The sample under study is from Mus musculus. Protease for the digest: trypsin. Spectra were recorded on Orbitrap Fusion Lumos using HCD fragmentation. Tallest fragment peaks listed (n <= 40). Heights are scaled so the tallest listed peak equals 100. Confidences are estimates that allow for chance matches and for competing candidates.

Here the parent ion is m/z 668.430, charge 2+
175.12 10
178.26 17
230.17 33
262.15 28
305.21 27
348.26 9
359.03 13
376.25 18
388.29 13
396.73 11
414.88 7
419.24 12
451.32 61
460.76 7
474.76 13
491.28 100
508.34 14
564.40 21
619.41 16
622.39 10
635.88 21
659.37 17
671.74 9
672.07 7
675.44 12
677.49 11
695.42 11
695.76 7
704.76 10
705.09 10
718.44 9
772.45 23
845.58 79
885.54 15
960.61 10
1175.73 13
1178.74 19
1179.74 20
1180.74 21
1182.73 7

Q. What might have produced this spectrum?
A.
- [TMTpro]-ADPALIK[TMTpro], probability 0.99

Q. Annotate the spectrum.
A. b2 (491.28), y5 (845.58), y1 (451.32), intact tag (305.21), b5 (772.45), y2 (564.40), b1 (376.25), b4 (659.37), b6 (885.54), y3 (677.49), y6 (960.61), a1 (348.26)

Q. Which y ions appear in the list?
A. y1, y2, y3, y5 and y6.

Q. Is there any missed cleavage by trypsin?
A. None were missed.